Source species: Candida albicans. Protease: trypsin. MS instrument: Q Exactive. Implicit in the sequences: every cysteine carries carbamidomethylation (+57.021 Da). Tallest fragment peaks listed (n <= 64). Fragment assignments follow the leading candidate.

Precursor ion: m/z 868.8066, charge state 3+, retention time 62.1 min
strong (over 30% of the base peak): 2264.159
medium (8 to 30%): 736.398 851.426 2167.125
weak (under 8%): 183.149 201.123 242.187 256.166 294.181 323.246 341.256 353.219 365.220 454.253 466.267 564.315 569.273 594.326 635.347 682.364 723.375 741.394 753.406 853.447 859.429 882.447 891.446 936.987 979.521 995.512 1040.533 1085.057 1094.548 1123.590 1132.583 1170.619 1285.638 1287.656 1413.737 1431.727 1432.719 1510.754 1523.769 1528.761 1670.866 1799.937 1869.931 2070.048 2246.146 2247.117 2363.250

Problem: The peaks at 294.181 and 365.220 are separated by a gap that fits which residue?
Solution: A gap of 71.039 fits alanine (A), residue mass 71.037.

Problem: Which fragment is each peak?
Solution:
294.181 → y2 +FK
365.220 → y3 +A
564.315 → y5 +AQ
635.347 → y6 +A
736.398 → y7 +T
851.426 → y8 +N[+0.9840]
979.521 → y9 +K
1094.548 → y10 +D
1523.769 → y14
1869.931 → y17 +AQF
2070.048 → y19 +SI
2167.125 → y20 +P
2264.159 → y21 +P
1132.583 → y21²⁺
242.187 → b2 +LK
341.256 → b3 +V
891.446 → y16-NH3²⁺
2246.146 → y21-H2O
2247.117 → y21-NH3
323.246 → b3-H2O
201.123 → int. SI
466.267 → int. PPSIA
594.326 → int. PPSIAQ

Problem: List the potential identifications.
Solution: LKVPPSIAQFSQTLDKN[+0.9840]TAAQAFK (very high)